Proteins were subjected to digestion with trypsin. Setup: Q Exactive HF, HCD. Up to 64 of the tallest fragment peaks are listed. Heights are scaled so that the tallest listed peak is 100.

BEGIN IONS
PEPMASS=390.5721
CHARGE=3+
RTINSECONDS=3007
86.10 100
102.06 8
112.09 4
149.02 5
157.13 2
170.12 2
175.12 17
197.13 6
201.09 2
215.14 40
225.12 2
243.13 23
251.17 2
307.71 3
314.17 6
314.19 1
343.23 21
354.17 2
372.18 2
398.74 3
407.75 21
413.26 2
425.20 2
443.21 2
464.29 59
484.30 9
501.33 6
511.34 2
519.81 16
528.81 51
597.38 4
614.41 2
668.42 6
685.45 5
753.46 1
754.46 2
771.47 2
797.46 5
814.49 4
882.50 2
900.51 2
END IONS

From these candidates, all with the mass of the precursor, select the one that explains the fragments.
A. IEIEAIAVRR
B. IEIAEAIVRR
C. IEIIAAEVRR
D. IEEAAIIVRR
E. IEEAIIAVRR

A, i.e. IEIEAIAVRR.

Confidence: 99%
Peak annotations:
L/I immonium 86.10
E immonium 102.06
R-NH3 immonium 112.09
y1 175.12
internal-EA 201.09
a2 215.14
b2-H2O 225.12
b2 243.13
y4^2 251.17
y5^2 307.71
internal-IEA 314.17
y2-NH3 314.19
y6^2 343.23
internal-EIE-H2O 354.17
internal-EIE 372.18
y7-H2O^2 398.74
y7^2 407.75
y3-NH3 413.26
internal-EIEA 443.21
y8^2 464.29
y4-NH3 484.30
y4 501.33
y9-H2O^2 519.81
y9^2 528.81
y5-NH3 597.38
y5 614.41
y6-NH3 668.42
y6 685.45
y7-NH3 797.46
y7 814.49